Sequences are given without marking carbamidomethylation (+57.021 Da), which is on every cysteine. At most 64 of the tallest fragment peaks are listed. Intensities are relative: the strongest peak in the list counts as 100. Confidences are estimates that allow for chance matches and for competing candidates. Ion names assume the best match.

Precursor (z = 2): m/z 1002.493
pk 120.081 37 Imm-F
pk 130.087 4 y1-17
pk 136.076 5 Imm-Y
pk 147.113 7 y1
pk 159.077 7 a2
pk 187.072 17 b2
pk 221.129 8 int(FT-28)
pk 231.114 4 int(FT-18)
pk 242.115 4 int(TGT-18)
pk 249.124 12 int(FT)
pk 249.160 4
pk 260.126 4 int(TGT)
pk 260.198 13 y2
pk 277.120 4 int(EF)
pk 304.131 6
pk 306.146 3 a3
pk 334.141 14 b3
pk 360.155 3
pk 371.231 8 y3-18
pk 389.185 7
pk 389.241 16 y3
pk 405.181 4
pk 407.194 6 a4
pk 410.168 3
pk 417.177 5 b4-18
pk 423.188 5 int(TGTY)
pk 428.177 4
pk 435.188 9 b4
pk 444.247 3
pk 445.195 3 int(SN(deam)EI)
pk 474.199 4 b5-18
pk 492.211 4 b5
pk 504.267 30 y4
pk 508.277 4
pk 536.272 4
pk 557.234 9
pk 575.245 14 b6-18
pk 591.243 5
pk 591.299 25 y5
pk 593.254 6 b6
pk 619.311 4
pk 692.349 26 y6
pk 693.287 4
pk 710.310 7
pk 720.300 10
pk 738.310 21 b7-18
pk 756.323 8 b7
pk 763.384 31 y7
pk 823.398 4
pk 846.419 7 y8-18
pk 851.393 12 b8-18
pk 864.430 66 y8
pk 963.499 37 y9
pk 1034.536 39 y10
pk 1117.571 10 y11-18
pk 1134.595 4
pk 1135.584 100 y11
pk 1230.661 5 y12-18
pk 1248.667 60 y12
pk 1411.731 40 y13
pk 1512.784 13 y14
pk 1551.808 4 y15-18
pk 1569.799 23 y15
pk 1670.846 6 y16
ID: GEFTGTYITAVTATSN(deam)EIK 99%
PTMs: deamidation on N16 | Molecular formula: C88H138N20O33 | Intensity explained: 90% | Bond coverage: 17 of 18 | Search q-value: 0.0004 | Species: Gallus gallus | Neutral mass: 2002.971 Da | Residues the ladder does not order: G1-E2

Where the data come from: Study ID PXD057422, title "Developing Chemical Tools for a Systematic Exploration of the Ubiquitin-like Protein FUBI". Source species: Homo sapiens. The sample: strain: HEK293T; material: cell lysate pulldown; extract: neutravidin affinity pulldown. Digestion of the proteins employed trypsin. The experiment used Orbitrap Exploris 480 as its mass spectrometer. Fragment m/z values are singly charged equivalents where a charge could be assigned, and as recorded otherwise.